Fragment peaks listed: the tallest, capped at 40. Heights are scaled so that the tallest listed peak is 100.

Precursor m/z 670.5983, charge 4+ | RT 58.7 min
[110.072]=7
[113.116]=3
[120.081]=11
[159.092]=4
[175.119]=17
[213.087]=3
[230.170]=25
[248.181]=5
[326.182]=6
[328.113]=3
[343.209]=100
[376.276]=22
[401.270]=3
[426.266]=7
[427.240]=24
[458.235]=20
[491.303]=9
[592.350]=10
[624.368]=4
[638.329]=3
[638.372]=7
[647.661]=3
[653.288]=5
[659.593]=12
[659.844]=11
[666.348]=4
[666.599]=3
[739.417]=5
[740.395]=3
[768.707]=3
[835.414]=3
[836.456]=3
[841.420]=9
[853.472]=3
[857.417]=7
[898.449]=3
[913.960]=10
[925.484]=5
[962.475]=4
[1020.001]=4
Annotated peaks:
- 120.081: F immonium
- 159.092: W immonium
- 230.170: tag ion
- 376.276: y1+
- 426.266: b2-NH3+
- 427.240: b6++
- 491.303: y2+
- 592.350: y3+
- 624.368: b4-NH3+
- 647.661: b15+++
- 666.348: p-NH3++++
- 666.599: p-NH3++++ iso1
- 739.417: y4+
- 740.395: b11-NH3++
- 768.707: b18+++
- 853.472: b6+
- 857.417: y12++
- 913.960: y13++
- 925.484: y6+
- 962.475: b15-NH3++
- 1020.001: y15++
Suggested sequence: (tmt)-GRPTPDITWSREEGEFTDK(tmt) (prob. 0.90)
Elemental formula: C112[13C]8H185N29[15N]2O38 | Precursor mass error: -2.4 ppm | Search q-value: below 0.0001 | Species: Equus caballus | Measured neutral mass: 2678.364 Da | Order taken from the database: G1-T4, P5-D6, T8-E13, G14-E15

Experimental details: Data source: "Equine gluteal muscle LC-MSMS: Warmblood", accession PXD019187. Source organism: Equus caballus. The study asks which molecular changes drive myofibrillar myopathy (MFM) in Warmblood horses. Gluteus medius biopsies from 5 MFM and 4 control Warmblood horses were profiled by TMT10 quantitative proteomics alongside a separate mRNA-seq dataset. The sample: strain: Warmblood; material: gluteus medius muscle; mixed groups: myofibrillar myopathy and control horses in one TMT10 set; extract: RIPA buffer protein extract, tryptic peptides. Proteolysis: trypsin. Data acquired on Q Exactive HF.